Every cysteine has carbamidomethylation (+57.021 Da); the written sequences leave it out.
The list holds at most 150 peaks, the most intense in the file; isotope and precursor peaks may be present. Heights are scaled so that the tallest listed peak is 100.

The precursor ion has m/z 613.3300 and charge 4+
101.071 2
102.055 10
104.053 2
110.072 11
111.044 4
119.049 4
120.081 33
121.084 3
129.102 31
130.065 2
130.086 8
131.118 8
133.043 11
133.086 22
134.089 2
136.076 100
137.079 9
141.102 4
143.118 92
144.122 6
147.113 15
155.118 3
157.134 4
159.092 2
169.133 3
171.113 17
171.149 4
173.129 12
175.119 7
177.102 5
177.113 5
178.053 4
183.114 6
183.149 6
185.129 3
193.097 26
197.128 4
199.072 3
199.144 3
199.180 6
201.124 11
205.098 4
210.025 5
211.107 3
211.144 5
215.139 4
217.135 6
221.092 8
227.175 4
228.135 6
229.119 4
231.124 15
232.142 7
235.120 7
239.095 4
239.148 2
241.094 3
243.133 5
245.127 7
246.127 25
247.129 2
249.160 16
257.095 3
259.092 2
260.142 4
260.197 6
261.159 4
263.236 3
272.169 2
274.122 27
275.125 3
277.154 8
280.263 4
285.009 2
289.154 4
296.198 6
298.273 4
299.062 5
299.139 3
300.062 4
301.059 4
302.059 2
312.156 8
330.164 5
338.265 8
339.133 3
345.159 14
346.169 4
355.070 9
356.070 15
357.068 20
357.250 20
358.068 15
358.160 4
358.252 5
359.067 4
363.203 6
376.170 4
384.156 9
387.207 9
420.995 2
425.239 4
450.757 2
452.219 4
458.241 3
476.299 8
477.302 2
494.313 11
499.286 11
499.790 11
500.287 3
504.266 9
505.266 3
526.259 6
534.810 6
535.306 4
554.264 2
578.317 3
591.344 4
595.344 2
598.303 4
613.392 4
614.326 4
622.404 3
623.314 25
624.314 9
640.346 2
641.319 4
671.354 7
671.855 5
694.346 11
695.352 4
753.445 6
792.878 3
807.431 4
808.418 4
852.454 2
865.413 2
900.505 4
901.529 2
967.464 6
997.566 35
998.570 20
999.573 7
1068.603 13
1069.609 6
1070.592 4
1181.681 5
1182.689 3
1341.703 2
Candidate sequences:
1. GIGYYLESLLCLAPFMKHPLK (prob. 99%)
Modified residues: only the fixed ones
Molecular formula: C116H180N26O28S2
Share of listed intensity explained: 50%
Bonds covered: 13 of 20
From protein: RNA 3'-terminal phosphate cyclase-like protein (RCL1, Q9Y2P8)
Location: 94-114
Species: Homo sapiens
Measured neutral mass: 2449.291 Da
Stretches of unproven order: G1-I2, L6-C11
Peak assignments:
| m/z | ion |
|---|---|
| 102.06 | imm. E |
| 104.05 | imm. M |
| 110.07 | imm. H |
| 120.08 | imm. F |
| 121.08 | imm. F isotope |
| 129.10 | y1-H2O+ |
| 130.09 | y1-NH3+ |
| 133.04 | imm. C(cam) |
| 136.08 | imm. Y |
| 137.08 | imm. Y isotope |
| 143.12 | a2+ |
| 144.12 | a2+ isotope |
| 147.11 | y1+ |
| 171.11 | b2+ |
| 228.14 | b3+ |
| 239.15 | y4-NH3++ |
| 260.20 | y2+ |
| 312.16 | int LES-H2O |
| 330.16 | int LES |
| 345.16 | int CLA |
| 357.25 | y3+ |
| 358.25 | y3+ isotope |
| 376.17 | int PFM |
| 384.16 | int GYY |
| 387.21 | int LLC |
| 450.76 | y7++ |
| 458.24 | int LCLA |
| 476.30 | y4-H2O+ |
| 477.30 | y4-H2O+ isotope |
| 494.31 | y4+ |
| 499.29 | y8++ |
| 499.79 | y8++ isotope |
| 500.29 | int LLCL |
| 504.27 | int PFMK |
| 505.27 | int PFMK isotope |
| 534.81 | y9++ |
| 554.26 | b5+ |
| 591.34 | y10++ |
| 622.40 | y5+ |
| 641.32 | int PFMKH |
| 753.45 | y6+ |
| 865.41 | b8-H2O+ |
| 900.51 | y7+ |
| 997.57 | y8+ |
| 998.57 | y8+ isotope |
| 999.57 | y8+ 2nd isotope |
| 1068.60 | y9+ |
| 1069.61 | y9+ isotope |
| 1181.68 | y10+ |
| 1182.69 | y10+ isotope |

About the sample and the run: This one is from Homo sapiens. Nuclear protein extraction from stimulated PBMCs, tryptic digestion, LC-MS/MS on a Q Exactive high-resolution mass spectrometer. Recorded for this sample: material: peripheral blood mononuclear cells; treatment: inflammatory stimulation; extract: nuclear proteins; method: Q Exactive LC-MS/MS. Peptides were produced with trypsin as the protease. Fragmentation technique: HCD.